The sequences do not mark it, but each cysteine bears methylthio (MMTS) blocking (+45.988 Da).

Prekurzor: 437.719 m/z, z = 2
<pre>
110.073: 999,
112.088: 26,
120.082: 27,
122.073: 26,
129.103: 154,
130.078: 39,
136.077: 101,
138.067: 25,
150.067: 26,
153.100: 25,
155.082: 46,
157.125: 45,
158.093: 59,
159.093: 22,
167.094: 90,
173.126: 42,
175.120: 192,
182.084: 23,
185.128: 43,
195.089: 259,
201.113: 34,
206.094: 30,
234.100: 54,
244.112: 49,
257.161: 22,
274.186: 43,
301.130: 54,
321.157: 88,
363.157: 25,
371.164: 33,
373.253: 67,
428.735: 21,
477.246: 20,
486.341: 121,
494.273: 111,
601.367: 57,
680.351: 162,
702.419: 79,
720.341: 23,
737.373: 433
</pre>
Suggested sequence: HGWGVYR - almost certain, 98%
Modified residues: none
Intensity explained: 70%
Bond coverage: 4 of 6
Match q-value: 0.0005
Observed mass: 873.423 Da
Peak assignments:
110.073,H immonium
112.088,R-NH3 immonium
136.077,Y immonium
158.093,y1-NH3
159.093,W immonium
167.094,a2
175.120,y1
195.089,b2
301.130,int GWG
321.157,y2-NH3
363.157,b3-H2O
477.246,y4-NH3
494.273,y4
680.351,y5
720.341,y6-NH3
737.373,y6

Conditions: Derived from Solanum tuberosum. Recorded for this sample: material: tuber tissue. The protein sample was treated with trypsin for digestion. Which instrument? Q Exactive.